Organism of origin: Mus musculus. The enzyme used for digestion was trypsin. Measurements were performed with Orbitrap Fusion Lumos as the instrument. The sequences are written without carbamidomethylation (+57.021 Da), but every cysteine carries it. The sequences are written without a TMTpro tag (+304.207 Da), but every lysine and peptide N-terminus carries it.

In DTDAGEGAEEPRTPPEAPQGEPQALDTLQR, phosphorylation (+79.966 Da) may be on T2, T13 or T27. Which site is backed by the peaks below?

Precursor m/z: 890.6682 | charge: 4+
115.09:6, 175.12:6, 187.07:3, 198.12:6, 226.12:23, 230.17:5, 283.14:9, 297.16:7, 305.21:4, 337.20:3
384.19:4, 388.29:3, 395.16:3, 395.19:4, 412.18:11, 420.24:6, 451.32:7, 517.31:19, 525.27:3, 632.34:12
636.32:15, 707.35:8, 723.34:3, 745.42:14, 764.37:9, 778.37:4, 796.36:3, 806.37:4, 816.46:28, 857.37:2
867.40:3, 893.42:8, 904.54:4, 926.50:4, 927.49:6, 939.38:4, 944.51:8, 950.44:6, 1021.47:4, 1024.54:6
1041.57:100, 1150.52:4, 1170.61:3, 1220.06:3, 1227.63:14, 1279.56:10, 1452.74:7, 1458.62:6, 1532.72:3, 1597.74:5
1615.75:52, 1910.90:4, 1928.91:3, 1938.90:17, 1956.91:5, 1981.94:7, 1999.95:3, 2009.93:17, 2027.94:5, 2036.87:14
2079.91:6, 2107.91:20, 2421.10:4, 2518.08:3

The modification is located at T13, i.e. DTDAGEGAEEPRT(ph)PPEAPQGEPQALDTLQR. b3+ at 636.32, b5+ at 764.37 and b10+ at 1279.56 can be matched with the modification on T13, but not with it on T2. Checked against y7+ at 816.46, y9+ at 1041.57 and b17+ at 2107.91: T13 fits, no fit for T27.

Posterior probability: 0.99
What each peak is: [(175.12, "y1+"), (187.07, "internal-DA"), (198.12, "internal-PQ-CO"), (226.12, "internal-PQ"), (283.14, "internal-PQG"), (297.16, "internal-APQ"), (305.21, "intact tag"), (395.19, "internal-PPEA"), (412.18, "internal-PQGE"), (420.24, "b1+"), (517.31, "y4+"), (525.27, "internal-PQALD"), (632.34, "y5+"), (636.32, "b3+"), (707.35, "b4+"), (745.42, "y6+"), (764.37, "b5+"), (816.46, "y7+"), (857.37, "b13++"), (893.42, "b6+"), (926.50, "y8-H2O+"), (927.49, "y8-NH3+"), (944.51, "y8+"), (950.44, "b7+"), (1021.47, "b8+"), (1024.54, "y9-NH3+"), (1041.57, "y9+"), (1150.52, "b9+"), (1170.61, "y10+"), (1227.63, "y11+"), (1279.56, "b10+"), (1452.74, "y13+"), (1532.72, "b12+"), (1615.75, "b13-H3PO4+"), (1938.90, "b16-H3PO4+"), (2009.93, "b17-H3PO4+"), (2027.94, "y18+"), (2036.87, "b16+"), (2079.91, "a17+"), (2107.91, "b17+"), (2421.10, "b21-H3PO4+")]